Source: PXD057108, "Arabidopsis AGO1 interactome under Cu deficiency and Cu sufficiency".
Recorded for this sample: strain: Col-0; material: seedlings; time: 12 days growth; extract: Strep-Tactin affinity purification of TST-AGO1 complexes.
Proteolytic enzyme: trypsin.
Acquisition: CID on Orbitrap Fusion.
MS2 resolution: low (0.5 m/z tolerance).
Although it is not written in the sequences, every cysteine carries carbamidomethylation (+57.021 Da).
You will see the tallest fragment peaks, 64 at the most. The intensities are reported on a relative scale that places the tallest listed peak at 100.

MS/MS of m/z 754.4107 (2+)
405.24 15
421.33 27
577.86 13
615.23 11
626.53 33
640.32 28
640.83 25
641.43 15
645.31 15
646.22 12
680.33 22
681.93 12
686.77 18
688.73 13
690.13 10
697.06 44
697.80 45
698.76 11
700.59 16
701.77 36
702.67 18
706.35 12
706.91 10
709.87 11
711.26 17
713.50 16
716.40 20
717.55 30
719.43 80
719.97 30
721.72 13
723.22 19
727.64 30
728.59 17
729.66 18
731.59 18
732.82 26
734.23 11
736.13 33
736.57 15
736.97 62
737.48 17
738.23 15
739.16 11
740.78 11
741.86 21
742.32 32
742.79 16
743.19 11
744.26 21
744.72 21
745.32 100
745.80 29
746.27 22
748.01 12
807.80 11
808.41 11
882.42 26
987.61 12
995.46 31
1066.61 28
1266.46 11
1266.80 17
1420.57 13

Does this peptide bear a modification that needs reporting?
Modifications to report: none.

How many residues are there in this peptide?
Its length is 13 residues.

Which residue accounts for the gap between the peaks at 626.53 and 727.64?
With a residue mass of 101.05, threonine (T) matches the gap of 101.11.

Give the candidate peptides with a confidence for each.
1) IKTVALTNFDTER: firm, 99%

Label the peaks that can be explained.
| m/z | ion |
|---|---|
| 405.24 | y3 |
| 626.53 | b6 |
| 697.80 | y12++ |
| 727.64 | b7 |
| 728.59 | b7 isotope |
| 745.32 | prec-H2O++ |
| 882.42 | y7 |
| 995.46 | y8 |
| 1066.61 | y9 |
| 1266.80 | y11 |

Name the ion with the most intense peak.
It is prec-H2O++ at m/z 745.32: the whole peptide after loss of water.

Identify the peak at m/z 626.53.
The signal at m/z 626.53 is annotated b6: the first 6 residues (IKTVAL), charge 1+.

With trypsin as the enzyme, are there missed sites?
It contains 1, located after K2.

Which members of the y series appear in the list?
y3, y7, y8, y9, y11 and y12.